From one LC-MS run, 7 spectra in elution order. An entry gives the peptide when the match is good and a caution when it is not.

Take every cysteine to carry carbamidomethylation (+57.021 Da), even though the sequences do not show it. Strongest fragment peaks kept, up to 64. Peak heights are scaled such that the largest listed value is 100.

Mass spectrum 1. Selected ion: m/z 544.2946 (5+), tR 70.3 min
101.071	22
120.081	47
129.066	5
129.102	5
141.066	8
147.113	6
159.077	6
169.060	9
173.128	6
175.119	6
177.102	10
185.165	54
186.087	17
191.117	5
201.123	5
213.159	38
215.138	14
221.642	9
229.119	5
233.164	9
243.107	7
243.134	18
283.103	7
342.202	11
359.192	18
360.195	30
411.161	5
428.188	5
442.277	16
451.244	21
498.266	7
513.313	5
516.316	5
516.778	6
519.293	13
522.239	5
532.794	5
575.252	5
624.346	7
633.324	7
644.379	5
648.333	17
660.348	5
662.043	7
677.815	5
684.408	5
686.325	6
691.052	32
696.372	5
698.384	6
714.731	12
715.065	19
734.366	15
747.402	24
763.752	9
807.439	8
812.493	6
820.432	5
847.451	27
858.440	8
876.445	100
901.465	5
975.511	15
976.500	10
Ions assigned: 175.119 [y1]; 442.277 [y4]; 221.642 [y4²⁺]; 684.408 [y6]; 812.493 [y7]; 532.794 [y9²⁺]; 624.346 [y17³⁺]; 662.043 [y18³⁺]; 691.052 [y19³⁺]; 714.731 [y20³⁺]; 763.752 [y21³⁺]; 186.087 [b2]; 243.107 [b3]; 428.188 [b5]; 575.252 [b6]; 169.060 [b2-NH3]; 283.103 [b4-NH3]; 411.161 [b5-NH3]; 101.071 [immonium Q]; 120.081 [immonium F]; 715.065 [y20³⁺ M+1]
Leading candidate: ANGGQFASINRPIAGPTHDKELPIGR isolated at M+1
Estimated confidence: 95%

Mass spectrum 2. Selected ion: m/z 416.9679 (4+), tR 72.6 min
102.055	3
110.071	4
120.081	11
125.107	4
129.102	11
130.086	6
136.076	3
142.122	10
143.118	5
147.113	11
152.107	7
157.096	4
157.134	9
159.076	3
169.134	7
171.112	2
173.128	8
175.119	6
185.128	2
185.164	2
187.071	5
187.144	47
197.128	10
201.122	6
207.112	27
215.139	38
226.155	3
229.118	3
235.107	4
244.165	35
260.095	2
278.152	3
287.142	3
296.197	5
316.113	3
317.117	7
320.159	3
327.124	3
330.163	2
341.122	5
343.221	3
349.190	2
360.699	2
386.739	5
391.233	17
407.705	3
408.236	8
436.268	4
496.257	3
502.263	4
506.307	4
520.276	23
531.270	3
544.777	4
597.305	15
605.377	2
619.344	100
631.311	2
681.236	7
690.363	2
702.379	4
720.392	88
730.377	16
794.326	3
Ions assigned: 147.113 [y1]; 386.739 [y7²⁺]; 436.268 [y8²⁺]; 690.363 [y12²⁺]; 157.096 [b2]; 681.236 [b6]; 794.326 [b7]; 130.086 [y1-NH3]; 129.102 [a2]; 102.055 [immonium E]
Leading candidate: VGEEVEIVGIRPTTK + a calcium ion in place of two protons (+37.947 Da) (site open)
Estimated confidence: 40%
Next best: another sequence or form [60%]

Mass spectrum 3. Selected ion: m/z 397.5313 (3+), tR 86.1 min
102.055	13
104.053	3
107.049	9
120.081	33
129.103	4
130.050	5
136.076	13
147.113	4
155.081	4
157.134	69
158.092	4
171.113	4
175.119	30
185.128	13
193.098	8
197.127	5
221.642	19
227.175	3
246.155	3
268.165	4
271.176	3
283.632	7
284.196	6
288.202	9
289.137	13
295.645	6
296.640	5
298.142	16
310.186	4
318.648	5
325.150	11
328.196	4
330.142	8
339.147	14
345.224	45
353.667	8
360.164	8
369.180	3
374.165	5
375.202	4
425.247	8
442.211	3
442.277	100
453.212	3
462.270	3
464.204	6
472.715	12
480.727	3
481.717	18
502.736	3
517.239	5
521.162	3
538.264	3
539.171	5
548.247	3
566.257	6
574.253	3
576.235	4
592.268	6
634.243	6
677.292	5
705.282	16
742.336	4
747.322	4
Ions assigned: 175.119 [y1]; 288.202 [y2]; 345.224 [y3]; 442.277 [y4]; 221.642 [y4²⁺]; 298.142 [y5²⁺]; 453.212 [y7²⁺]; 185.128 [b2]; 158.092 [y1-NH3]; 271.176 [y2-NH3]; 328.196 [y3-NH3]; 425.247 [y4-NH3]; 289.137 [y5-H2O²⁺]; 268.165 [b3-H2O]; 157.134 [a2]; 155.081 [int(PG)]; 171.113 [int(GL)]; 120.081 [immonium F]; 136.076 [immonium Y]
Leading candidate: ALTYFEPGLR and an aluminium ion in place of three protons (+23.958 Da), position not fixed by the fragments
Estimated confidence: 90%

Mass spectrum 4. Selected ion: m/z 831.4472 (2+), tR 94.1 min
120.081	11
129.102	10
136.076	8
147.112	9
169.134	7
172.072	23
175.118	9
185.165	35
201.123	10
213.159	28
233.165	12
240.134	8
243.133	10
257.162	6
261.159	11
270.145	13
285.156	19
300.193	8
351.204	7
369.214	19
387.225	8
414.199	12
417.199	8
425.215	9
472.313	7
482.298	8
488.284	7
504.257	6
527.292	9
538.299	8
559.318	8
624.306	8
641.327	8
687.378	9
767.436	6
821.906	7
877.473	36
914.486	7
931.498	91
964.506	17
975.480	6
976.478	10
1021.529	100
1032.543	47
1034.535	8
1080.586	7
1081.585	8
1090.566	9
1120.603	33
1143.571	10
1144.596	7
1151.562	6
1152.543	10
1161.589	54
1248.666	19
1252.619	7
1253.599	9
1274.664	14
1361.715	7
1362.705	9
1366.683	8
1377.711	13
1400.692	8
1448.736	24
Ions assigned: 147.112 [y1]; 488.284 [y5]; 559.318 [y6]; 687.378 [y7]; 931.498 [y9]; 1032.543 [y10]; 1161.589 [y11]; 1274.664 [y12]; 1361.715 [y13]; 1448.736 [y14]; 213.159 [b2]; 300.193 [b3]; 387.225 [b4]; 129.102 [y1-H2O]; 1143.571 [y11-H2O]; 369.214 [b4-H2O]; 482.298 [b5-H2O]; 185.165 [a2]; 172.072 [int(NG)]; 201.123 [int(LS)]; 243.133 [int(IE)]; 417.199 [int(SSIE)]; 120.081 [immonium F]
Leading candidate: VLSSIETPFQANGGLK isolated at M+1
Estimated confidence: 99%

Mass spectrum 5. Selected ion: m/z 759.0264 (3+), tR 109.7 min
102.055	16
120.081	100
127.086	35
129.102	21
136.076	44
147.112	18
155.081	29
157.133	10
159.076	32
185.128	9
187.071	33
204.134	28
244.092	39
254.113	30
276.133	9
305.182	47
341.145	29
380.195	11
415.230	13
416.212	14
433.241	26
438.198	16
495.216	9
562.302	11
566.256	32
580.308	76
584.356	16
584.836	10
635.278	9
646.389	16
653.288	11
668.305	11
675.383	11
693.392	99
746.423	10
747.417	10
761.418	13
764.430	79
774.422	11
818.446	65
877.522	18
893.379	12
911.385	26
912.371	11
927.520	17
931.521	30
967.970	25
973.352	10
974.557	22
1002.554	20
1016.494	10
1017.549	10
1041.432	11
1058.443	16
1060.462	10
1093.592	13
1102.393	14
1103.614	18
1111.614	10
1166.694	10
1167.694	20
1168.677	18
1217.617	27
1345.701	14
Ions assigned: 147.112 [y1]; 204.134 [y2]; 305.182 [y3]; 433.241 [y4]; 580.308 [y5]; 693.392 [y6]; 764.430 [y7]; 1217.617 [y11]; 967.970 [y19²⁺]; 1016.494 [y20²⁺]; 187.071 [b2]; 244.092 [b3]; 341.145 [b4]; 438.198 [b5]; 495.216 [b6]; 566.256 [b7]; 653.288 [b8]; 911.385 [b11]; 1058.443 [b12]; 129.102 [y1-H2O]; 415.230 [y4-H2O]; 416.212 [y4-NH3]; 562.302 [y5-H2O]; 675.383 [y6-H2O]; 746.423 [y7-H2O]; 635.278 [b8-H2O]; 893.379 [b11-H2O]; 1041.432 [b12-NH3]; 159.076 [a2]; 127.086 [int(GP-CO)]; 155.081 [int(GP)]; 157.133 [int(LA-CO)]; 185.128 [int(LA)]; 276.133 [int(FQ)]; 102.055 [immonium E]; 120.081 [immonium F]
Leading candidate: DAGPPGASSNGFN(-17.03)ENLALFQTGK
Estimated confidence: 35%
Next best: DAGPPGASSNGFNEN(-17.03)LALFQTGK [35%]; another sequence or form [30%]
These differ only in where the modification sits.

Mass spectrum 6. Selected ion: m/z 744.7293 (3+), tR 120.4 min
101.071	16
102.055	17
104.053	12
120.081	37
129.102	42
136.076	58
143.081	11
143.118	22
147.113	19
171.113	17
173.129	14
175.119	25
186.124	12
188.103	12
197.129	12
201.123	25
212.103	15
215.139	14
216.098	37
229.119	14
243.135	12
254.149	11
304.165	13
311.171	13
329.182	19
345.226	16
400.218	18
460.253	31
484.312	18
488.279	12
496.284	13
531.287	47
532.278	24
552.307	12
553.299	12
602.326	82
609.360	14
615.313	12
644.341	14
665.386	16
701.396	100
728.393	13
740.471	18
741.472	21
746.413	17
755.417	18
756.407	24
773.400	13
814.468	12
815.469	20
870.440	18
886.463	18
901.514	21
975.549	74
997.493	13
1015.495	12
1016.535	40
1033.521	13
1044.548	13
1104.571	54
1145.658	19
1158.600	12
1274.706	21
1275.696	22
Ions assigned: 147.113 [y1]; 552.307 [y4]; 665.386 [y5]; 975.549 [y8]; 488.279 [y8²⁺]; 1274.706 [y11]; 216.098 [b2]; 329.182 [b3]; 400.218 [b4]; 644.341 [b6]; 129.102 [y1-H2O]; 311.171 [b3-H2O]; 188.103 [a2]; 553.299 [int(PNVIE)]; 101.071 [immonium Q]; 102.055 [immonium E]; 104.053 [immonium M]; 136.076 [immonium Y]
Leading candidate: NTLAMIQNAGIEPNVIEYLK isolated at M+1
Estimated confidence: 75%
Next best: NTLAMIQN(+0.98)AGIEPNVIEYLK [15%]; NTLAMIQ(+0.98)NAGIEPNVIEYLK [10%]
A deamidated peptide is hard to tell from a heavier isotope of the unmodified one.

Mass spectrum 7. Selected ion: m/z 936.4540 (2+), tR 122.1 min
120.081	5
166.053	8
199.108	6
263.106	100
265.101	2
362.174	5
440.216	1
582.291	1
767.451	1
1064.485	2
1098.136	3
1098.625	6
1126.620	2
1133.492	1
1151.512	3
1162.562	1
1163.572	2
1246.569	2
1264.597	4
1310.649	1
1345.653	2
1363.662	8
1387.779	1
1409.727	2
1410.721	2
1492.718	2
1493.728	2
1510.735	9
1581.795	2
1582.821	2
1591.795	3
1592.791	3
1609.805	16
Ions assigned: 166.053 [y1]; 263.106 [y2]; 362.174 [y3]; 1064.485 [b9]; 1151.512 [b10]; 1264.597 [b11]; 1363.662 [b12]; 1510.735 [b13]; 1609.805 [b14]; 199.108 [y2-CH4SO]; 1133.492 [b10-H2O]; 1345.653 [b12-H2O]; 1492.718 [b13-H2O]; 1591.795 [b14-H2O]; 120.081 [immonium F]; 1493.728 [b13-H2O M+1]; 1592.791 [b14-H2O M+1]
Leading candidate: EAPWNTLDHSLVFVPM(+15.99)
Estimated confidence: 90%

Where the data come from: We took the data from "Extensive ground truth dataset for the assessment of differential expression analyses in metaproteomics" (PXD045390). Proteolytic enzyme: trypsin. Which instrument and fragmentation? Orbitrap Exploris 480 and HCD.